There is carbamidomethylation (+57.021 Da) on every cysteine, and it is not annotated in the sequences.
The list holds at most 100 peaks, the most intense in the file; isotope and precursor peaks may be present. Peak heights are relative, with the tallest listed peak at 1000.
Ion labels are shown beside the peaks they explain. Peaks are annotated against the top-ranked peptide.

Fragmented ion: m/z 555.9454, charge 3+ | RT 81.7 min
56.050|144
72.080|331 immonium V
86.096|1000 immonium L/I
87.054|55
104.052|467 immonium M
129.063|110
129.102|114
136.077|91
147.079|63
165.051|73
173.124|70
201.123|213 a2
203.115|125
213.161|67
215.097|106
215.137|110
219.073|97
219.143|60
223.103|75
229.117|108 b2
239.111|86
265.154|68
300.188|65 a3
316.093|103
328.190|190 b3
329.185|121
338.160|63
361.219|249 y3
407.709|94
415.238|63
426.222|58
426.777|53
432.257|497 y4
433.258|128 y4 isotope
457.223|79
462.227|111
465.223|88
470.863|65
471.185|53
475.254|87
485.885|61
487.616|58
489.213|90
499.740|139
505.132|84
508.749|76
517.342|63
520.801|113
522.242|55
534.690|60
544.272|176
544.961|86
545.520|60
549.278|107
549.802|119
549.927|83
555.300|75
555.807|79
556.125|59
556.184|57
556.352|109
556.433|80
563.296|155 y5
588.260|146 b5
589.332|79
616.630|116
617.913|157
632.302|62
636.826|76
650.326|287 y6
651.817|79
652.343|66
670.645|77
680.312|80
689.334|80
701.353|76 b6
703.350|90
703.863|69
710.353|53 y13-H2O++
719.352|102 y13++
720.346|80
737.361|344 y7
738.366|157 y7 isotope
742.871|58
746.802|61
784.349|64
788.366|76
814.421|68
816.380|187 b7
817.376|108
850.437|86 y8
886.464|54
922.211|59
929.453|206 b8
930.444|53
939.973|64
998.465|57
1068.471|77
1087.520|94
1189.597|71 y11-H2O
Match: IDVMELDLSSMASVR (prob. 99%)
Modifications: none; Molecular formula: C69H120N18O25S2; Calculated mass: 1664.8113 Da; Error: +1.8 ppm; Residues the ladder does not order: I1-D2, M4-E5, S13-R15

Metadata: The material is from Morus alba. Sample conditions: material: suspension culture cells; extract: total protein, phenol extraction, tryptic digest. The proteins had been digested by trypsin. Instrument = 6550 iFunnel Q-TOF LC/MS; fragmentation = CID.